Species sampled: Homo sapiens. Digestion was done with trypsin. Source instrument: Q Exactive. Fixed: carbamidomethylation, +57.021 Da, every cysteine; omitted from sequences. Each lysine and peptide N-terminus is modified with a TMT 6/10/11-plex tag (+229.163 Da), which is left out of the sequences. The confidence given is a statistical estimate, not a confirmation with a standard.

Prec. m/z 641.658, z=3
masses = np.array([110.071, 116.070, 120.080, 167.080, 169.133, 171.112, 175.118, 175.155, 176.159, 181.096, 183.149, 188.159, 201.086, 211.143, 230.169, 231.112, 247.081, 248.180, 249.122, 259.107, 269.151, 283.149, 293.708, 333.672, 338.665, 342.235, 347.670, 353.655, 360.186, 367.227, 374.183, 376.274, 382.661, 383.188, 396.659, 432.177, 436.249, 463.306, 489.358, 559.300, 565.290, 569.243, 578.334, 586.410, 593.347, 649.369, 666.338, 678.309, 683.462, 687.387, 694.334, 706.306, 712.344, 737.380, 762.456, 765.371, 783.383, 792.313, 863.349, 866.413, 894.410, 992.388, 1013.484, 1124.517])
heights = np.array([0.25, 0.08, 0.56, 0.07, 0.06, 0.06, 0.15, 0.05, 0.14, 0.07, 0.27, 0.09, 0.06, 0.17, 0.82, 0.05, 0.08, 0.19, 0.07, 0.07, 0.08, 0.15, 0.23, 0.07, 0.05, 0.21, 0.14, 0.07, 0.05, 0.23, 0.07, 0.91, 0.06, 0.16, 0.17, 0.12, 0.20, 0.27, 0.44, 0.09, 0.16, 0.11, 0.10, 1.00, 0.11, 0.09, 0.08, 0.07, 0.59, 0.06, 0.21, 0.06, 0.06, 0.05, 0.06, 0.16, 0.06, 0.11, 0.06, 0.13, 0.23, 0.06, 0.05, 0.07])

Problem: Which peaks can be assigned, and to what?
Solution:
376.274 → y1 +K
489.358 → y2 +L
586.410 → y3 +P
293.708 → y3^2
683.462 → y4 +P
342.235 → y4^2
367.227 → b1 +H
792.313 → b4 +S(ph)EE
396.659 → b4^2
863.349 → b5 +A
432.177 → b5^2
992.388 → b6 +E
436.249 → b2-H3PO4
565.290 → b3-H3PO4
283.149 → b3-H3PO4^2
694.334 → b4-H3PO4
347.670 → b4-H3PO4^2
765.371 → b5-H3PO4
383.188 → b5-H3PO4^2
894.410 → b6-H3PO4
183.149 → int. PL-CO
201.086 → int. EA
211.143 → int. PL
231.112 → int. FT-H2O
249.122 → int. FT
110.071 → imm. H
120.080 → imm. F
230.169 → tag ion

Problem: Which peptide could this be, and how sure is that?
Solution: HS(ph)EEAEFTPPLK, 99%

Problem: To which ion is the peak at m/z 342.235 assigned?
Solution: The peak at m/z 342.235 comes from y4^2, that is, the last 4 residues (PPLK), charge 2+.

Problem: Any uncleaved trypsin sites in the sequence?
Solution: No missed cleavages.

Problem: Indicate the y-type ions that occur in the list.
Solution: y1, y2, y3 and y4.